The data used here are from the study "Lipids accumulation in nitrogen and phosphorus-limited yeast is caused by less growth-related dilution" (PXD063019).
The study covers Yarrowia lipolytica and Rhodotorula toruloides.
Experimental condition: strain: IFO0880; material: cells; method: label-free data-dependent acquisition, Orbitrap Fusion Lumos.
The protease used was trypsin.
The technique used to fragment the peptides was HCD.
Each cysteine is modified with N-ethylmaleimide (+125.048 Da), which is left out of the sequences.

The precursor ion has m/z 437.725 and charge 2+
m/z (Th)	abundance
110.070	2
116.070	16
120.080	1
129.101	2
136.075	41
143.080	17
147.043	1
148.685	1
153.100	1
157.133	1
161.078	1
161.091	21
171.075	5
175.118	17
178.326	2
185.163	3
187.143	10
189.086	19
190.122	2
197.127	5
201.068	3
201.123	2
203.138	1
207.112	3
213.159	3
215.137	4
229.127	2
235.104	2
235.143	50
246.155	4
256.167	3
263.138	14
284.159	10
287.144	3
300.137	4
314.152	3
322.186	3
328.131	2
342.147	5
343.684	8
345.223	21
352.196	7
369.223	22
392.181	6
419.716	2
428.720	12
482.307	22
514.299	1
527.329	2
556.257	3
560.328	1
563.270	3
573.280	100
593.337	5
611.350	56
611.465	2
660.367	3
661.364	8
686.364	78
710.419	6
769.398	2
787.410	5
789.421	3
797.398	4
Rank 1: STICVAR (prob. 99%)
PTMs: only the fixed ones
Calculated mass: 873.4378 Da
Share of listed intensity explained: 51%
Backbone bonds with an ion: 6 of 6
Observed mass: 873.435 Da
Peak assignments: y1 = 175.118; y2 = 246.155; y3 = 345.223; y4 = 573.280; y4^2+ = 287.144; y5 = 686.364; y5^2+ = 343.684; y6 = 787.410; b2 = 189.086; y2-NH3 = 229.127; y4-NH3 = 556.257; y6-H2O = 769.398; b2-H2O = 171.075; b3-H2O = 284.159; a2 = 161.091; precursor-H2O^2+ = 428.720; internal TI-CO = 187.143; internal TI-H2O = 197.127; internal TI = 215.137; internal CV-CO = 300.137; internal IC-CO = 314.152; internal CV = 328.131; internal IC = 342.147